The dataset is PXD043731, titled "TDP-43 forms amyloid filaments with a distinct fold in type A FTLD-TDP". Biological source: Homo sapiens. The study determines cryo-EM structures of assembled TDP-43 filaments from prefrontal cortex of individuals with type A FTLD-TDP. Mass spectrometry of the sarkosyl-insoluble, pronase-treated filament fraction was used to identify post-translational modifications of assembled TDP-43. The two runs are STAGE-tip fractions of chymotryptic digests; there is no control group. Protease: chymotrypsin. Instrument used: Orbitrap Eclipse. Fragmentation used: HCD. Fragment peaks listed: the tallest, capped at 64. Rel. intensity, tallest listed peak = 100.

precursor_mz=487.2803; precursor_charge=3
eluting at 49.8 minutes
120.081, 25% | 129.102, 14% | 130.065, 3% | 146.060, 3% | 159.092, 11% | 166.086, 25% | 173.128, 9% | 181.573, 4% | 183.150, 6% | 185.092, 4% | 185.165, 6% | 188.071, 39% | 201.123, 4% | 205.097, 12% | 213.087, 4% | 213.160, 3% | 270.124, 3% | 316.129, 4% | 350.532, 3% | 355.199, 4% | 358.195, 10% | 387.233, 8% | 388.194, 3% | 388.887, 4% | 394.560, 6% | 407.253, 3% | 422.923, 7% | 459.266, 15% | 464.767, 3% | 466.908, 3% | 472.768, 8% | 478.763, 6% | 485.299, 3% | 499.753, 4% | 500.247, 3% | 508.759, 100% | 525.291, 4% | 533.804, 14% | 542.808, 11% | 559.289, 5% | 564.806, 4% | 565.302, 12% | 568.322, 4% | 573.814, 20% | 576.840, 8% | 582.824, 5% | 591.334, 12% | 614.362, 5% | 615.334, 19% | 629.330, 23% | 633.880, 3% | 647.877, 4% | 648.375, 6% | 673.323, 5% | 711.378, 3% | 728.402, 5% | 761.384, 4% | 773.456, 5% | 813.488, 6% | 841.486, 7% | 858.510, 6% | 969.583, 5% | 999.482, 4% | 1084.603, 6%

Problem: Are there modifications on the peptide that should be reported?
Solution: Negative.

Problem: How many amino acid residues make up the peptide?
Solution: Peptide length = 12 residues.

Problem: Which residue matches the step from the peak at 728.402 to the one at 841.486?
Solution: Between the peaks lies a gap of 113.084, matching leucine or isoleucine (L/I), for which the residue mass is 113.084.

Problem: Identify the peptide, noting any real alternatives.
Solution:
1) KRTVENIKDPLF, probability 99%

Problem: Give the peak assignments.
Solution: [(166.086, "y1"), (120.081, "imm. F"), (533.804, "b9-H2O²⁺"), (591.334, "b10²⁺"), (542.808, "b9²⁺"), (841.486, "b7"), (813.488, "a7"), (1084.603, "b9"), (648.375, "b11²⁺ iso1"), (728.402, "b6"), (614.362, "b5"), (582.824, "b10-NH3²⁺"), (969.583, "b8"), (647.877, "b11²⁺"), (711.378, "b6-NH3"), (485.299, "b8²⁺")]

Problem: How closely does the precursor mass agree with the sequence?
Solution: Error -0.3 ppm vs. calculated m/z 487.2804.

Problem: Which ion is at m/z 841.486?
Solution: Peak m/z 841.486 -> b7: the first 7 residues (KRTVENI), charge 1+.

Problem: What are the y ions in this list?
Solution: y1.

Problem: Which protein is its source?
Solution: Cytoplasmic dynein 1 heavy chain 1 (DYNC1H1, Q14204), residues 4399 to 4410.